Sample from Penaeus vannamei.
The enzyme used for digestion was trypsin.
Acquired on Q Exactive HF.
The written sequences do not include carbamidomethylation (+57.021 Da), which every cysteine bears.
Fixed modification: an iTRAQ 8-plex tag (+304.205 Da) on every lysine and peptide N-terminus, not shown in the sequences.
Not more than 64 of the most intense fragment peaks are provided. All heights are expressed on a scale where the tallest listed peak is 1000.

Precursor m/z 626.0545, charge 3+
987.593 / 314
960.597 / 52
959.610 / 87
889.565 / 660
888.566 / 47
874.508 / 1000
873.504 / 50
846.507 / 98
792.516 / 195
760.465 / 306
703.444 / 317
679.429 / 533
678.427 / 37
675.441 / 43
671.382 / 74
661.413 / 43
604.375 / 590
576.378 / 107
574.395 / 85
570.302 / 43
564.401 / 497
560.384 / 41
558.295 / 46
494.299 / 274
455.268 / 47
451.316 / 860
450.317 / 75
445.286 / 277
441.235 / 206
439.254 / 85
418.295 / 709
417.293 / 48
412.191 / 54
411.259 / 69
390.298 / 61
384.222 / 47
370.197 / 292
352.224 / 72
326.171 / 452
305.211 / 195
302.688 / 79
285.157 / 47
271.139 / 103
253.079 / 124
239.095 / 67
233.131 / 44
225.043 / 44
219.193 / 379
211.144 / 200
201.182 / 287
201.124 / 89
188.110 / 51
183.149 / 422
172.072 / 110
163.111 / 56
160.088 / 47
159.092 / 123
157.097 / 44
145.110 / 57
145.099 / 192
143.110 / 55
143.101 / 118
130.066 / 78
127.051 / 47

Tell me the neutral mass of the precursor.
Computed: 1875.142 Da. Method: (m/z − 1.00728) × 3.

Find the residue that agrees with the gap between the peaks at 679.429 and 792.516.
Subtraction gives 113.087, which matches the residue mass of leucine or isoleucine (L/I) (113.084).

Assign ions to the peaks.
ion	m/z
b_5	874.508
y_1	451.316
b_1	418.295
y_5	889.565
b_2	604.375
y_3	679.429
y_2	564.401
internal PLD	326.171
internal LP-28	183.149
b_3	703.444
b_6	987.593
b_4	760.465
y_5(2+)	445.286
internal LP	211.144
tag ion	305.211
y_4	792.516
imm. W	159.092
internal GN	172.072
a_2	576.378
internal VGN	271.139
a_5	846.507
internal LPLD	439.254
a_1	390.298
internal VGNL	384.222
internal GNL	285.157
internal VG	157.097
y_3-18	661.413

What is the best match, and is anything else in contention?
LWVGNLPLDIK [very high]

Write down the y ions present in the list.
y1, y2, y3, y4 and y5.

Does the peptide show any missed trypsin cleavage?
No.